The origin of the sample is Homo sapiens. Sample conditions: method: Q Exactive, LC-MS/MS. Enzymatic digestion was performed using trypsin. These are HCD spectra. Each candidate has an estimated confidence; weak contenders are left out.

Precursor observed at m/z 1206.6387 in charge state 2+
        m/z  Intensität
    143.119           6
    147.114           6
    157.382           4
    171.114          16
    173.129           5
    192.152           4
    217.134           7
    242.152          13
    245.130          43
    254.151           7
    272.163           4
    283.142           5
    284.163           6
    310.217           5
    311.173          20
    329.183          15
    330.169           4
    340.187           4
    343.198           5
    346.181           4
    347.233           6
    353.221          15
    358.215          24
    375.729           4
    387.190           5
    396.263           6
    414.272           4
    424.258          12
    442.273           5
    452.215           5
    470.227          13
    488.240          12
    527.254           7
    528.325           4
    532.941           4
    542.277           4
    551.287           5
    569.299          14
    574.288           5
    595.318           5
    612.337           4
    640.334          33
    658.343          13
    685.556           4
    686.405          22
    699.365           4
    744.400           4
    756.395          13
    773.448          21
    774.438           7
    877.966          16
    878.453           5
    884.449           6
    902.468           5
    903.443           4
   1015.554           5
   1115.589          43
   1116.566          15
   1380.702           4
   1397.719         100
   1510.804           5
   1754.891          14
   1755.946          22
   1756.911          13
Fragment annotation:
a2+	143.119
y1+	147.114
b2+	171.114
PF-CO internal	217.134
b3+	242.152
PF internal	245.130
ASL-H2O internal	254.151
ASL internal	272.163
PAN internal	283.142
b4-H2O+	311.173
b4+	329.183
LN[Deamidated]T internal	330.169
PLE internal	340.187
TPF internal	346.181
y3+	347.233
PFI internal	358.215
ASLN[Deamidated] internal	387.190
a5+	414.272
b5-H2O+	424.258
b5+	442.273
b7-H2O+	640.334
b7+	658.343
y6+	686.405
y13++	699.365
y7+	773.448
y16++	877.966
b9-H2O+	884.449
b9+	902.468
b10+	1015.554
y10+	1115.589
y13-NH3+	1380.702
y13+	1397.719
y14+	1510.804
Possible sequences:
1) AVASLN[Deamidated]TPFIPANPNMSPLESIK [almost certain]
Modifications: deamidation on N6
Molecular formula: C108H174N26O34S
Explained intensity: 67%
Backbone bonds with an ion: 12 of 22
Source protein: Bifunctional epoxide hydrolase 2 (EPHX2, P34913)
Residues: 354-376
Species: Homo sapiens
Precursor neutral mass: 2411.263 Da